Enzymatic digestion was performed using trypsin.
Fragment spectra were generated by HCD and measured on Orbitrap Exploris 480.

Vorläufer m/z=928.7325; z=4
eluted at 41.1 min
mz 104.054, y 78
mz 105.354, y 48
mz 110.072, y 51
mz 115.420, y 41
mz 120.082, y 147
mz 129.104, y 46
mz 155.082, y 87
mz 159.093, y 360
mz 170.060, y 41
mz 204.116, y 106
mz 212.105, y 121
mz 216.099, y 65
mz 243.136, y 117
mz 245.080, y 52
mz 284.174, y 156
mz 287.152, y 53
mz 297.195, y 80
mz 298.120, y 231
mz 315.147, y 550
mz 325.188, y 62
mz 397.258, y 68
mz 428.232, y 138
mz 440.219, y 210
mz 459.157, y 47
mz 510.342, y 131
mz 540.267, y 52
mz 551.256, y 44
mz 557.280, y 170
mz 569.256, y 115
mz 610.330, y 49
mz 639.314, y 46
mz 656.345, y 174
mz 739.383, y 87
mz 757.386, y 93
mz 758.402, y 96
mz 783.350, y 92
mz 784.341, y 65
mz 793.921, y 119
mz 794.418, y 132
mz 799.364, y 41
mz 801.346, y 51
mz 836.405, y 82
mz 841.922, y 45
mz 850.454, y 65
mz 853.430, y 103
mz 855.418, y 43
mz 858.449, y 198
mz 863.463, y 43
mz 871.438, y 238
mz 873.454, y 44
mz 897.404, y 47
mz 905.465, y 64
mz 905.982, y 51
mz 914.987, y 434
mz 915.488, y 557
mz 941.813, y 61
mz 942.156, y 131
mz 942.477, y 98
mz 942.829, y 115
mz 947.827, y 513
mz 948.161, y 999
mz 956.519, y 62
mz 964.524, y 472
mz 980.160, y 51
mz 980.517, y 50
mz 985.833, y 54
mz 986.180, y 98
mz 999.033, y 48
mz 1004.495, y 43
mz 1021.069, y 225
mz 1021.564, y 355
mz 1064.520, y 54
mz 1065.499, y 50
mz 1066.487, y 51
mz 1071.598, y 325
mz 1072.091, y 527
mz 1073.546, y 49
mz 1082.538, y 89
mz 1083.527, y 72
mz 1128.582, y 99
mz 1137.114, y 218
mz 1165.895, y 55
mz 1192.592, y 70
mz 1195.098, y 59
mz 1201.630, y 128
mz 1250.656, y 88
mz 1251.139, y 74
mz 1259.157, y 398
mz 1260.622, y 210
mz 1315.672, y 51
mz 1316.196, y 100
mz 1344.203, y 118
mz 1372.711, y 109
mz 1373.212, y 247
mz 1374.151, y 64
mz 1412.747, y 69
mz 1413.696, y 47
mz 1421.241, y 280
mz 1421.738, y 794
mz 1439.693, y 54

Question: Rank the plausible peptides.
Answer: WQIEVTNPGGIDEMTLVIEASNFKREEDLLHK (prob. 99%)

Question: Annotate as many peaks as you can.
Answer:
104.054 → M immonium
110.072 → H immonium
120.082 → F immonium
129.104 → y1-H2O
155.082 → PG internal
159.093 → W immonium
212.105 → NP internal
216.099 → TN internal
243.136 → IE internal
245.080 → DE internal
284.174 → y2
287.152 → a2
298.120 → b2-NH3
315.147 → b2
325.188 → PGGI internal
397.258 → y3
428.232 → b3
440.219 → PGGID internal
510.342 → y4
557.280 → b4
610.330 → y15^3
639.314 → b5-NH3
656.345 → b5
739.383 → b6-H2O
757.386 → b6
758.402 → y12^2
793.921 → y13^2
794.418 → y13^2 isotope
853.430 → b7-H2O
858.449 → y14^2
871.438 → b7
905.982 → y15-H2O^2
914.987 → y15^2
915.488 → y24^3
947.827 → y25^3
948.161 → y25^3 isotope
964.524 → y16^2
985.833 → y26^3
1021.069 → y17^2
1021.564 → y8-H2O
1064.520 → b10-H2O
1065.499 → b10-NH3
1071.598 → y18^2
1072.091 → y18^2 isotope
1082.538 → b10
1128.582 → y19-NH3^2
1137.114 → y19^2
1201.630 → y20^2
1250.656 → y21-NH3^2
1259.157 → y21^2
1315.672 → y22^2
1344.203 → y23^2
1372.711 → y24^2
1373.212 → y24^2 isotope
1412.747 → y25-NH3^2
1421.241 → y25^2
1421.738 → y25^2 isotope
1439.693 → b13

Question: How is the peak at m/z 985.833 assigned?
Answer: The m/z 985.833 peak is y26^3, meaning the last 26 residues (NPGGIDEMTLVIEASNFKREEDLLHK), charge 3+.